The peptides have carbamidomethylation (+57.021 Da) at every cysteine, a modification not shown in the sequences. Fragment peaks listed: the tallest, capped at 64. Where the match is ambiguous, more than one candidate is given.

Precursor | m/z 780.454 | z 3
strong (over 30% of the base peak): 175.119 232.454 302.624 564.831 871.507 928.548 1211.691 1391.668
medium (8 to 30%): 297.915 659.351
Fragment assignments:
175.119 y1
928.548 y8
1211.691 y11
659.351 b5
871.507 b7
564.831 b9(2+)
Suggested sequence: RFQQVLVKEPSVPETISILR
Estimated probability: 0.90
Molecular formula: C106H179N29O30
Theoretical neutral mass: 2338.3373 Da
Matched intensity: 67%
Bond coverage: 5 of 19
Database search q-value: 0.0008
Protein match: Clp R domain-containing protein (ASPBRDRAFT_442369, A0A1L9URA5)
Taxon: Aspergillus brasiliensis
Observed mass: 2338.340 Da
Stretches of unproven order: R1-V5, L6-V7, K8-E9, P10-V12, P13-L19

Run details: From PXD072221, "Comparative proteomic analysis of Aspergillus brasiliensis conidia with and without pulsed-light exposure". The sample was prepared from Aspergillus brasiliensis CBS 101740. Recorded for this sample: strain: CBS 101740; material: conidia; treatment: untreated control; dose: 0 J/cm2. Protease for the digest: trypsin. Mass spectrometer: Q Exactive HF.